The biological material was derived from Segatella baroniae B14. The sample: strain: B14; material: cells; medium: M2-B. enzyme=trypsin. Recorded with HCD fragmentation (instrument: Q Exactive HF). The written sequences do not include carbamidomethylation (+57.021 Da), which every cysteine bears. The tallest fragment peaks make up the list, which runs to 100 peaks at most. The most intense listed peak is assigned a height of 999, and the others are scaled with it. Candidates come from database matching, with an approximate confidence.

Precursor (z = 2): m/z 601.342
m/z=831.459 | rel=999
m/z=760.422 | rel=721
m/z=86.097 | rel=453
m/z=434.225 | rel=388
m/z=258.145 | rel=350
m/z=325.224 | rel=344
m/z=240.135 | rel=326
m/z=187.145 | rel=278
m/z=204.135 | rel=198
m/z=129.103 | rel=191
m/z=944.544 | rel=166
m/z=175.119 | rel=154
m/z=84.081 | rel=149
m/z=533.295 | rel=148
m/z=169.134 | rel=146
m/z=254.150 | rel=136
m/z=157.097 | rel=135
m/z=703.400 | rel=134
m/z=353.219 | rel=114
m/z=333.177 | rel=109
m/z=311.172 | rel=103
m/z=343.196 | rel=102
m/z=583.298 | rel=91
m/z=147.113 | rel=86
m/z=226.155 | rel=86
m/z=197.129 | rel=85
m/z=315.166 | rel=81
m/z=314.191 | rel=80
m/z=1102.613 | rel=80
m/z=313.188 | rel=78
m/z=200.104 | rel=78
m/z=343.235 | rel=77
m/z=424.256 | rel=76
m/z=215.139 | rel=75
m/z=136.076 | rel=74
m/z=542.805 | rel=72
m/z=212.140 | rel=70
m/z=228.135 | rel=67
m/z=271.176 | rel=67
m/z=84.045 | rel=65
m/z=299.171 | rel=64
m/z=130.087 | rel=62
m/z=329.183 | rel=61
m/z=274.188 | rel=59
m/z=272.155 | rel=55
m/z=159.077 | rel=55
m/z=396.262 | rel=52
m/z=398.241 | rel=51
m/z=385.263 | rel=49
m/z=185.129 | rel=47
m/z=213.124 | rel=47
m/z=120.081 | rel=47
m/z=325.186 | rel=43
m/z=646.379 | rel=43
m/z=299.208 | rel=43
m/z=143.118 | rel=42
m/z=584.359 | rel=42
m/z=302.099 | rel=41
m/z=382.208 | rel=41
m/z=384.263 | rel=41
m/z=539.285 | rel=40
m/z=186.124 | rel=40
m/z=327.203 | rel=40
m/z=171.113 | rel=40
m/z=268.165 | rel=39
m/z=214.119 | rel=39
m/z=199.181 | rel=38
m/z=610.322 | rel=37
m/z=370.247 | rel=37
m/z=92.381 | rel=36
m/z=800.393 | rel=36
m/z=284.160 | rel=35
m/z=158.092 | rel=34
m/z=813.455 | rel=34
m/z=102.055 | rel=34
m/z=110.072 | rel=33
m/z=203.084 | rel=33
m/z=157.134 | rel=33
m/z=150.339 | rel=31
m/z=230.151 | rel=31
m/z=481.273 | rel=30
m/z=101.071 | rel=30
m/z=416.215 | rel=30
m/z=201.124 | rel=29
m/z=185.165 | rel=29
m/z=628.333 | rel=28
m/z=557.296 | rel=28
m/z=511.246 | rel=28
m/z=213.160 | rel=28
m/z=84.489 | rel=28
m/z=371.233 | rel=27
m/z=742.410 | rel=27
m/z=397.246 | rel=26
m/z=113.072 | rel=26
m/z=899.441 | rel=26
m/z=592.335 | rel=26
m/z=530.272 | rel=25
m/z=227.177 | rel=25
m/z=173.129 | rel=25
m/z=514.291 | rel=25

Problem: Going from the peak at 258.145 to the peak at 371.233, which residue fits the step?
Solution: The difference is 113.088, which corresponds to leucine or isoleucine (L/I), residue mass 113.084.

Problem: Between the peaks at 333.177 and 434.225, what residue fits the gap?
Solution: Between the peaks lies a gap of 101.048, matching threonine (T), for which the residue mass is 101.048.

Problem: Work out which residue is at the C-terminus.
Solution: It is lysine (K).

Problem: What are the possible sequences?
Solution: VGTIAGGLVTEGK 0.99

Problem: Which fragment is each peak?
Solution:
84.05	immonium E-H2O
84.08	immonium K-NH3
86.10	immonium L/I
102.06	immonium E
129.10	a(2)
130.09	y(1)-NH3
143.12	int GL-CO
147.11	y(1)
157.10	b(2)
157.13	int IA-CO
159.08	int GT
171.11	int GL
173.13	int VT-CO
185.13	int IA
185.17	int LV-CO
186.12	y(2)-H2O
187.15	int TI-CO
197.13	int TI-H2O
201.12	int VT
204.14	y(2)
213.16	int LV
215.14	int TI
228.14	int GGL
230.15	a(3)
240.14	b(3)-H2O
258.15	b(3)
299.17	int IAGG
315.17	y(3)-H2O
327.20	int GGLV
333.18	y(3)
343.20	y(7)-H2O²⁺
343.24	a(4)
353.22	b(4)-H2O
371.23	b(4)
416.22	y(4)-H2O
424.26	b(5)-H2O
434.23	y(4)
481.27	b(6)-H2O
514.29	y(11)-H2O²⁺
533.30	y(5)
542.81	y(12)-H2O²⁺
592.34	p-H2O²⁺
646.38	y(6)
703.40	y(7)
742.41	y(8)-H2O
760.42	y(8)
813.46	y(9)-H2O
831.46	y(9)
944.54	y(10)
1102.61	y(12)

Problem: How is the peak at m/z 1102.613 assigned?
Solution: The peak at m/z 1102.613 belongs to y(12), i.e. the last 12 residues (GTIAGGLVTEGK), charge 1+.